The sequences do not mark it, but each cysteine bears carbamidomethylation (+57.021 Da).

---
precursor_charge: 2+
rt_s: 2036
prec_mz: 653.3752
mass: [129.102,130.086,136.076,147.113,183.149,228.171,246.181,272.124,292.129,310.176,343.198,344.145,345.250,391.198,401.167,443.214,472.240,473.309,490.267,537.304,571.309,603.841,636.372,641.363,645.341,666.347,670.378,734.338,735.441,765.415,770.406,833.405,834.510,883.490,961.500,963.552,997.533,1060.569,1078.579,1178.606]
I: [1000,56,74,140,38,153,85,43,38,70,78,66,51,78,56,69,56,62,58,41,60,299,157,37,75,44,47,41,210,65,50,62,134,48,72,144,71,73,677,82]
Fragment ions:
* 129.102 = y1-H2O
* 1078.579 = y9
* 603.841 = y10 2+
* 735.441 = y6
* 636.372 = y5
* 228.171 = b2
* 963.552 = y8
* 147.113 = y1
* 834.510 = y7
* 246.181 = y2
* 391.198 = int(VYQ)
* 343.198 = b3
* 136.076 = imm. Y
* 1060.569 = b9
* 961.500 = b8
* 310.176 = y5-NH3 2+
* 443.214 = int(DEVV)
* 344.145 = int(DEV)
* 473.309 = y4
* 571.309 = b5
* 490.267 = int(VVYQ)
* 472.240 = b4
* 130.086 = y1-NH3
* 345.250 = y3
* 670.378 = b6
* 292.129 = int(YQ)
Best hit: VKDEVVYQVVK, probability 99%
Modifications: none
Elemental formula: C60H100N14O18
Monoisotopic mass: 1304.7340 Da
Error: +1.4 ppm
Intensity explained: 84%
Residues the ladder does not order: none
Looks chimeric with: KGDQIVELNYK (2+, m/z 653.85): y4 537.304, b6 641.363, y5 666.347, y6 765.415, b7 770.406, b8 883.490, b9 997.533, y10 1178.606

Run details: The study's record names Sulfurospirillum multivorans and Sulfurospirillum cavolei NBRC 109482. Sample conditions: material: cells; extract: crude extract, short SDS gel cleanup. The enzyme used for digestion was trypsin. How were the spectra acquired? On Orbitrap Fusion, using HCD.